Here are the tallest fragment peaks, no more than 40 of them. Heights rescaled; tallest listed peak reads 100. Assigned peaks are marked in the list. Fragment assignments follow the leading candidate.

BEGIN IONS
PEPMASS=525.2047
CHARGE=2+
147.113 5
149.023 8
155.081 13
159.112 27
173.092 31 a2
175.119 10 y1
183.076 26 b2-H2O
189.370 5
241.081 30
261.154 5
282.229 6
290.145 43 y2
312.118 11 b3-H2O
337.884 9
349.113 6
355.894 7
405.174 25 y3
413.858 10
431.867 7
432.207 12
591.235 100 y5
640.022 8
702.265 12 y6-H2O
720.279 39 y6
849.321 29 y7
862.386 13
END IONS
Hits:
  EAEEGEDDR, probability 99%
Modified residues: none
Molecular formula: C39H60N12O22
Mass error: +0.3 ppm
Backbone bonds with an ion: 6 of 8
Measured neutral mass: 1048.395 Da

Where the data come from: Sample origin: Homo sapiens. The study develops a BioID proximity-labelling design for endogenous p53 in which a T2A-BirA* module is knocked into the TP53 locus and a base editor converts T2A cleavage into a p53-BirA* fusion, giving isogenic control and bait populations. Endogenous-design samples are compared with forced overexpression of p53-BirA* and parental controls by label-free quantification after doxorubicin treatment, in biological triplicate. Sample conditions: strain: HCT116; material: cells; treatment: doxorubicin and biotin; dose: doxorubicin 1 µM; biotin 50 µM; time: 24 h; medium: McCoy's 5A with dialyzed FBS; extract: streptavidin enrichment of biotinylated proteins. Peptides were produced with trypsin as the protease. What were the spectra measured on? Q Exactive. Fragment peaks have been charge-reduced to 1+ wherever their charge could be determined.